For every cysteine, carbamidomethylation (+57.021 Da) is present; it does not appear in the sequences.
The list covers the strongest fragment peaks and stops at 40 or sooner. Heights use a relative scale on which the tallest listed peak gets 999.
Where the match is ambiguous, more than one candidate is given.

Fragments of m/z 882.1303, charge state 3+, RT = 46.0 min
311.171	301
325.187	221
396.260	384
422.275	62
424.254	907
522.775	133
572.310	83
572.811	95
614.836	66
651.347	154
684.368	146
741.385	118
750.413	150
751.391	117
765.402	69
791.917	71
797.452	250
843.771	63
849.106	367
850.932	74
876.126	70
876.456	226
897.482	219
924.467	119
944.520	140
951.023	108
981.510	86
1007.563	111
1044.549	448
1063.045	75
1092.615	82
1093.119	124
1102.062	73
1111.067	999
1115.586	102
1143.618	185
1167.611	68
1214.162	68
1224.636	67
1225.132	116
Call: VPNIPYLFGNLDGTVFFNDVFKK
Conf.: very strong
Modified residues: none | Elemental formula: C128H186N28O33 | Calculated mass: 2643.3737 Da | Precursor error: -1.8 ppm | Intensity explained: 85% | Backbone bonds with an ion: 14 of 22 | Measured neutral mass: 2643.369 Da
Fragment ions:
311.171	301 (b3)
325.187	221 (PNI internal)
396.260	384 (a4)
422.275	62 (y3)
424.254	907 (b4)
522.775	133 (y8^2)
572.310	83 (y9^2)
572.811	95 (y9^2+i)
614.836	66 (unknown)
651.347	154 (y11^2)
684.368	146 (b6)
741.385	118 (unknown)
750.413	150 (y6)
751.391	117 (unknown)
765.402	69 (y13^2)
791.917	71 (unknown)
797.452	250 (b7)
843.771	63 (unknown)
849.106	367 (y22^3)
850.932	74 (y15^2)
876.126	70 (precursor-H2O^3)
876.456	226 (precursor-NH3^3)
897.482	219 (y7)
924.467	119 (y16^2)
944.520	140 (b8)
951.023	108 (unknown)
981.510	86 (unknown)
1007.563	111 (unknown)
1044.549	448 (y8)
1063.045	75 (unknown)
1092.615	82 (unknown)
1093.119	124 (unknown)
1102.062	73 (y19-H2O^2)
1111.067	999 (y19^2)
1115.586	102 (b10)
1143.618	185 (y9)
1167.611	68 (y20^2)
1214.162	68 (unknown)
1224.636	67 (y21^2)
1225.132	116 (y21^2+i)

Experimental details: The sample was sourced from Flavobacterium sp. F52. Sample details: strain: DSM2064 (UW101); material: whole cells; medium: minimal A medium with glucose. Digestion enzyme: trypsin. Instrument used: Orbitrap Fusion.